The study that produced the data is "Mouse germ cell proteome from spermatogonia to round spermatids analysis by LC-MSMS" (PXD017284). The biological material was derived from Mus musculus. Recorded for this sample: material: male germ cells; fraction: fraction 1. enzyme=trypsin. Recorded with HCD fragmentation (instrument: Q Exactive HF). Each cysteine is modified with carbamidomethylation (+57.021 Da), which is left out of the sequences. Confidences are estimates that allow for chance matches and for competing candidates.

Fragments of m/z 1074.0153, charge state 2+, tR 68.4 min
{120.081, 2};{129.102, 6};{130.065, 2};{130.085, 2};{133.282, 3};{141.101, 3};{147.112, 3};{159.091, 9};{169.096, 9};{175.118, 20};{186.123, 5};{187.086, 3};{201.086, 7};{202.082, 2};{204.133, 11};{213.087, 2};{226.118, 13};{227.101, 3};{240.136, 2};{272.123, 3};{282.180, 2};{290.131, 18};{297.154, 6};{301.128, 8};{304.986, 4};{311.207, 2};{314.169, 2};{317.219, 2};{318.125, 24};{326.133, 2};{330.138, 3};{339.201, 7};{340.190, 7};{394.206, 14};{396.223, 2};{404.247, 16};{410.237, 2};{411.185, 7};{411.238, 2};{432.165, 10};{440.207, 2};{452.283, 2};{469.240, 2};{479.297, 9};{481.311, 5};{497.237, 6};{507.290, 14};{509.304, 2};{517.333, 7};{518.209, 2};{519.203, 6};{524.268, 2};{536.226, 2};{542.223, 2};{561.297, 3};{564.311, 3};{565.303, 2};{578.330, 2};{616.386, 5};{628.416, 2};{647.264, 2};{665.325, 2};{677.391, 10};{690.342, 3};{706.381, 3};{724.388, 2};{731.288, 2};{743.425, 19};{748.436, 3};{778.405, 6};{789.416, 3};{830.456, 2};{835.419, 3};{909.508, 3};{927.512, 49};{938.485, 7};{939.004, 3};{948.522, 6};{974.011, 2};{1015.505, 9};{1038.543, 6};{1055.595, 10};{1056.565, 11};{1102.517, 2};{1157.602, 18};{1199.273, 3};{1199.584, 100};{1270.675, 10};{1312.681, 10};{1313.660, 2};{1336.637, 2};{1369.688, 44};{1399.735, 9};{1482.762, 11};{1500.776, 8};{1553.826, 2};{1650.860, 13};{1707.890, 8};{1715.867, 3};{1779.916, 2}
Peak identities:
y1: 147.112
y2: 204.133
y3: 317.219
y4: 404.247
y5: 517.333
y7: 743.425
y8: 830.456
y9: 927.512
y10: 1056.565
y11: 1157.602
y12: 1270.675
y13: 1399.735
y14: 1500.776
y16: 1715.867
b2: 318.125
b3: 432.165
b4: 519.203
b5: 647.264
y1-18: 129.102
y1-17: 130.085
y2-18: 186.123
y9-18: 909.508
y10-18: 1038.543
y14-18: 1482.762
b6-17: 731.288
a2: 290.131
int(NSQ): 330.138
int(EPSP): 411.185
int(PSPEL): 524.268
immonium W: 159.091
Peptide call: MWNSQTELTEPSPELSLGK
Confidence in the match: 99%
Chemical formula: C93H147N23O33S
Monoisotopic mass: 2146.0252 Da
Source protein: Pseudouridylate synthase PUS7L (Pus7l, Q8CE46)
Species: Mus musculus
Neutral mass: 2146.016 Da
Residues the ladder does not order: M1-W2, P13-E14